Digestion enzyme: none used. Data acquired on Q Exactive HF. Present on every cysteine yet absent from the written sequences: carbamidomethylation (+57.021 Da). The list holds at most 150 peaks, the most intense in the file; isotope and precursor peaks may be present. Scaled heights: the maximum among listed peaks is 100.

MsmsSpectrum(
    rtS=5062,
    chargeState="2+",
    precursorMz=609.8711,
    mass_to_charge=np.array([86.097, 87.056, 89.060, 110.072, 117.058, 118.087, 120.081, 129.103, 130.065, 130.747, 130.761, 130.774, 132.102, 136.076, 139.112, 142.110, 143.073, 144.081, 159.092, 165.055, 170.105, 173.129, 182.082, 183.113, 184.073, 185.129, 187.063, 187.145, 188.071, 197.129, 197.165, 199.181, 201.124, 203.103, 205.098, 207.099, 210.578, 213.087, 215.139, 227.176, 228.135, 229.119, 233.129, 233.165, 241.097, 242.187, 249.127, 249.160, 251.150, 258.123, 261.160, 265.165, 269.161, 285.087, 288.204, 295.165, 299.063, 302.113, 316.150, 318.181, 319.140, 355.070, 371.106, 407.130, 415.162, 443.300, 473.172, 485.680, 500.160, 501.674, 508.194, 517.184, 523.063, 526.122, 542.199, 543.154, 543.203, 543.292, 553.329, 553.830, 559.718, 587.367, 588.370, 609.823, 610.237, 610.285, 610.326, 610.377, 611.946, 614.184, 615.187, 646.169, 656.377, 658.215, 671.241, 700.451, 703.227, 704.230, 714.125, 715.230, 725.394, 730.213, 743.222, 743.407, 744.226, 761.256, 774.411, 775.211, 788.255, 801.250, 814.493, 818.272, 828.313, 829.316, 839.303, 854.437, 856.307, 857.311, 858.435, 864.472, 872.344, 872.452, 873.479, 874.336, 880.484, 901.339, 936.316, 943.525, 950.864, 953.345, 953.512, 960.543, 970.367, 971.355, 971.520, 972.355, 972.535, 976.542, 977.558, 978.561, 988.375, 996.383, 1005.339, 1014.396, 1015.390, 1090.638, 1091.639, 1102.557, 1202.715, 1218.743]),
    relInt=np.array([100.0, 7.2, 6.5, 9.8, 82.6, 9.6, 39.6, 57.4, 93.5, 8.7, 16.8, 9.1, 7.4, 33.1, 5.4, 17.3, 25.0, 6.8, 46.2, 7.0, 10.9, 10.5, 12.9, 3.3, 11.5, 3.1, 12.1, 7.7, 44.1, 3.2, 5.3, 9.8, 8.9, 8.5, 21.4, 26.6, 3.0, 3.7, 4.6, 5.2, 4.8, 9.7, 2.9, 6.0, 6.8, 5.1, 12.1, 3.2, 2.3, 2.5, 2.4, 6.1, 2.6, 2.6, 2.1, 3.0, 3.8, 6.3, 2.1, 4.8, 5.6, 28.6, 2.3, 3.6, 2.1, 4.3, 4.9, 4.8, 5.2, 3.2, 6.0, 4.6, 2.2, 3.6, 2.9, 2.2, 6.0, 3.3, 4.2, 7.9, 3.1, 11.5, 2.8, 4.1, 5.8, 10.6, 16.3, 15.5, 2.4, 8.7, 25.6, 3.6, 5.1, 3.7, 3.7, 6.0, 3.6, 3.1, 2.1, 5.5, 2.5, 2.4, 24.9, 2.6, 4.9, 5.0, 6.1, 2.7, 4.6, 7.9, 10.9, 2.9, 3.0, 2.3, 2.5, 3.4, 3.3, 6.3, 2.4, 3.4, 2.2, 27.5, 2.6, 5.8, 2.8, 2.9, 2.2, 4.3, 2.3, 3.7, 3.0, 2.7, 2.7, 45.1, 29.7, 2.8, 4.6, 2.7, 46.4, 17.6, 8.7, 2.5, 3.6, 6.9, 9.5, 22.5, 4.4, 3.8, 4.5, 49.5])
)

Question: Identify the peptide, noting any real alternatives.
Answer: KLYNIWIRL (99%)

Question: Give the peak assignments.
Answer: 86.097 -> immonium L/I, 87.056 -> immonium N, 132.102 -> y1, 136.076 -> immonium Y, 159.092 -> immonium W, 242.187 -> b2, 288.204 -> y2, 587.367 -> y4, 588.370 -> y4 M+1, 700.451 -> y5, 814.493 -> y6, 977.558 -> y7, 978.561 -> y7 M+1, 1090.638 -> y8, 1091.639 -> y8 M+1, 1218.743 -> parent